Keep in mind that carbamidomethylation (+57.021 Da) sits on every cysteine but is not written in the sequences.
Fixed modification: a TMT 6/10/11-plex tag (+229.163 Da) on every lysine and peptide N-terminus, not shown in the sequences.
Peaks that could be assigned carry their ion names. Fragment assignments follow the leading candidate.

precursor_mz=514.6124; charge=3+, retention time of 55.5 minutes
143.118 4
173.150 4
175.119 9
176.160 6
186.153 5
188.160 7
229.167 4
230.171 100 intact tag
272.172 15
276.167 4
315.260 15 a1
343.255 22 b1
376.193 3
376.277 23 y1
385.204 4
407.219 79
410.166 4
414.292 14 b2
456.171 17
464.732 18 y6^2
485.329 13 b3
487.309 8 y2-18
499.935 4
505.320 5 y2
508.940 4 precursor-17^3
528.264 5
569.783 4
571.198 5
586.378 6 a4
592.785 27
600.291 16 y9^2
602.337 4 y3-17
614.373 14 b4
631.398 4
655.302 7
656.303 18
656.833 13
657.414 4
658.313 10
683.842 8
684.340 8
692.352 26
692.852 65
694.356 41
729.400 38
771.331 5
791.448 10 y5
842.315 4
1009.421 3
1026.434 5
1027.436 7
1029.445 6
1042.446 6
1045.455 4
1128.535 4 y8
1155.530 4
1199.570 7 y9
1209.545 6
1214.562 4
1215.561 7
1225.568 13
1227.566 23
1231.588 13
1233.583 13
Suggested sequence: LAAEDATNEK with a sodium ion in place of a proton (+21.982 Da) (unlocalised)
Posterior probability: 0.90
Protein match: Neurofilament light polypeptide (Nefl, P08551) | Taxon: Mus musculus

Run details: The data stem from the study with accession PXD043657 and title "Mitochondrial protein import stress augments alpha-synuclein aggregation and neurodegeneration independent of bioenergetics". In terms of species, the sample is from Mus musculus. Conditions of this sample: material: spinal cord, Triton X-100 insoluble fraction; extract: 0.5% Triton X-100 insoluble fraction. For digestion, trypsin was used. The measurements were made on Orbitrap Fusion Lumos.